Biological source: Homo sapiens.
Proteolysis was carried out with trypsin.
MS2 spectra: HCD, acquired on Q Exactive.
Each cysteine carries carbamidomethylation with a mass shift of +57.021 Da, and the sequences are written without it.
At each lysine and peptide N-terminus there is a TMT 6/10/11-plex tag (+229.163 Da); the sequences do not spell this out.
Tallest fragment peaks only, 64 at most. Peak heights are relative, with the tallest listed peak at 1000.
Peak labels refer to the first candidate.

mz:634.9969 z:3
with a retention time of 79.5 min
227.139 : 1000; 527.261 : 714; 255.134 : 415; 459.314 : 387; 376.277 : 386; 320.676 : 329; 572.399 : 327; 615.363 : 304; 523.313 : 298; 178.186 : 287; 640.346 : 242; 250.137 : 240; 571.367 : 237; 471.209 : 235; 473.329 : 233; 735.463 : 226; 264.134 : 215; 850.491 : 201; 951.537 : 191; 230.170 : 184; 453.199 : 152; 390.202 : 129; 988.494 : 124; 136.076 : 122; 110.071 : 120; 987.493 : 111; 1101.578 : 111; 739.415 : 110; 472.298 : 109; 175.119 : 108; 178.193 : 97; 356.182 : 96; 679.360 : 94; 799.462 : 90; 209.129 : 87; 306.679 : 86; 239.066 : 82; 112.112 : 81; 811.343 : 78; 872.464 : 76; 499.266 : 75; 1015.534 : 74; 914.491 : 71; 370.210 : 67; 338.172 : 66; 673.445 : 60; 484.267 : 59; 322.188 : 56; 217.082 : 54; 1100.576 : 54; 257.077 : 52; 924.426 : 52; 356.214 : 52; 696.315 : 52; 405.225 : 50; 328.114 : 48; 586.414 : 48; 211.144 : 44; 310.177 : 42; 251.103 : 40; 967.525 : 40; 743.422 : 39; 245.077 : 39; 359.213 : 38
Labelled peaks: 175.119 [y1], 322.188 [y2], 679.360 [y5], 390.202 [b1], 527.261 [b2], 264.134 [b2++], 640.346 [b3], 320.676 [b3++], 739.415 [b4], 370.210 [b4++], 967.525 [b6], 484.267 [b6++], 405.225 [y3-CH4SO], 615.363 [y5-CH4SO], 743.422 [y6-CH4SO], 872.464 [y7-CH4SO], 987.493 [y8-CH4SO], 1100.576 [y9-CH4SO], 499.266 [a2], 110.071 [immonium H], 230.170 [whole tag], 988.494 [y8-CH4SO 13C]
First choice: CHLVIDEQPLM[Oxidation]FR (confident)
Elemental formula: C81[13C]4H136N21[15N]O23S2
Monoisotopic mass: 1901.9695 Da
Error: -0.3 ppm
Cleavages seen: 8 of 12
Neutral mass: 1901.969 Da
Residues the ladder does not order: I5-D6, E7-Q8, P9-M11